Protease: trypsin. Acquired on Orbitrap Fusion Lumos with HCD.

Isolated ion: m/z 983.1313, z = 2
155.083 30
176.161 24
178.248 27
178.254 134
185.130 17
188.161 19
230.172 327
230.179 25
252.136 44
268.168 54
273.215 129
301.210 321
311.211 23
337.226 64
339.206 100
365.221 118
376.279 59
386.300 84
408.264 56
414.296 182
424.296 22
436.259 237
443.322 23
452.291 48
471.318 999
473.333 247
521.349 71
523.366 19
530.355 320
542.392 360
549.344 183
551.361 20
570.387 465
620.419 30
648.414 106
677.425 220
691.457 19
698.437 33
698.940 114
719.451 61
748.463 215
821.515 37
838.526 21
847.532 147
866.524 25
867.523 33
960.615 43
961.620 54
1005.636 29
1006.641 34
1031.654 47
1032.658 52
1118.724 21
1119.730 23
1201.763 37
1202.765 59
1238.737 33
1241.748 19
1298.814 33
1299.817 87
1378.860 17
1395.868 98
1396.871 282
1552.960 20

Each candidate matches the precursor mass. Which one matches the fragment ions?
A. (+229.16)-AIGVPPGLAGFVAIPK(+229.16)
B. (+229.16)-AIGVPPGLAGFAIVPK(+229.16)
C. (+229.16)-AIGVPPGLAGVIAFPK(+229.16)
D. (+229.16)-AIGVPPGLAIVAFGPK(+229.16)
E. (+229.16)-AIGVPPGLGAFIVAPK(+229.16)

(+229.16)-AIGVPPGLAIVAFGPK(+229.16), labeled D. b and y ions with a match: 14 for A, 14 for B, 14 for C, 19 for D and 12 for E.

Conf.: confident
Matched peaks: 376.279 (y(1)+ +K(+229.16)); 473.333 (y(2)+ +P); 530.355 (y(3)+ +G); 677.425 (y(4)+ +F); 748.463 (y(5)+ +A); 847.532 (y(6)+ +V); 960.615 (y(7)+ +I); 1031.654 (y(8)+ +A); 1201.763 (y(10)+ +GL); 1298.814 (y(11)+ +P); 1395.868 (y(12)+ +P); 698.437 (y(12)++); 301.210 (b(1)+ +(+229.16)-A); 414.296 (b(2)+ +I); 471.318 (b(3)+ +G); 570.387 (b(4)+ +V); 821.515 (b(7)+ +PPG); 1005.636 (b(9)+ +LA); 1118.724 (b(10)+ +I); 273.215 (a(1)+); 386.300 (a(2)+); 443.322 (a(3)+); 542.392 (a(4)+); 155.083 (internal PG); 185.130 (internal LA); 252.136 (internal PPG); 268.168 (internal PGL); 339.206 (internal PGLA); 365.221 (internal PPGL); 436.259 (internal PPGLA); 452.291 (internal PGLAI); 549.344 (internal PPGLAI); 551.361 (internal PGLAIV); 230.172 (intact tag); 1006.641 (b(9)+ isotope); 1032.658 (y(8)+ isotope); 1119.730 (b(10)+ isotope)